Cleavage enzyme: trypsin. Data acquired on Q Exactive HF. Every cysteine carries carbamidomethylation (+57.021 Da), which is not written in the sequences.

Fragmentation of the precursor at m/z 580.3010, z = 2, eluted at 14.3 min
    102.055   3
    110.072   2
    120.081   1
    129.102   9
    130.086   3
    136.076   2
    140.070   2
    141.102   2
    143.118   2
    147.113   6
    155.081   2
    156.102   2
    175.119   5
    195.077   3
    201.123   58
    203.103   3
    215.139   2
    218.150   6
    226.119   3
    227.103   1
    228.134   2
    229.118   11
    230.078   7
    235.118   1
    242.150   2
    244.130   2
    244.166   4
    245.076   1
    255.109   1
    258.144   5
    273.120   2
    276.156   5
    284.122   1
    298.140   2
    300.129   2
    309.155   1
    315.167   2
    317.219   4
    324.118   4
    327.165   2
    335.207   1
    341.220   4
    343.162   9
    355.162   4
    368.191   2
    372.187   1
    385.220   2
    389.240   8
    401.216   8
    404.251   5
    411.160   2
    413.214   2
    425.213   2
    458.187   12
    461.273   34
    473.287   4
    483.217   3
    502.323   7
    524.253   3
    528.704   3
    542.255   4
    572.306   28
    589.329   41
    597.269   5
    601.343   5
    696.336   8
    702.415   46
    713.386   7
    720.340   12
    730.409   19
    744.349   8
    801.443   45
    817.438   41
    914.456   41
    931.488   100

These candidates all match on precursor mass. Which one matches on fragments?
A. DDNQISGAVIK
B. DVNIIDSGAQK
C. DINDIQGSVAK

The answer is C. The counts of b and y ions that match are 2 for A, 1 for B and 12 for C.

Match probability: 0.99
What each peak is: y(1)-H2O (129.102), y(1)-NH3 (130.086), y(1) (147.113), a(2) (201.123), y(2) (218.150), internal-GSV-H2O (226.119), internal-IN (228.134), b(2) (229.118), internal-ND (230.078), internal-IQ (242.150), internal-GSV (244.130), internal-QGS-H2O (255.109), internal-SVA (258.144), internal-QGS (273.120), a(3) (315.167), y(3) (317.219), b(3) (343.162), internal-QGSV (372.187), y(4) (404.251), b(4) (458.187), y(5) (461.273), y(6)-NH3 (572.306), y(6) (589.329), y(7) (702.415), y(8) (817.438), y(9)-NH3 (914.456), y(9) (931.488)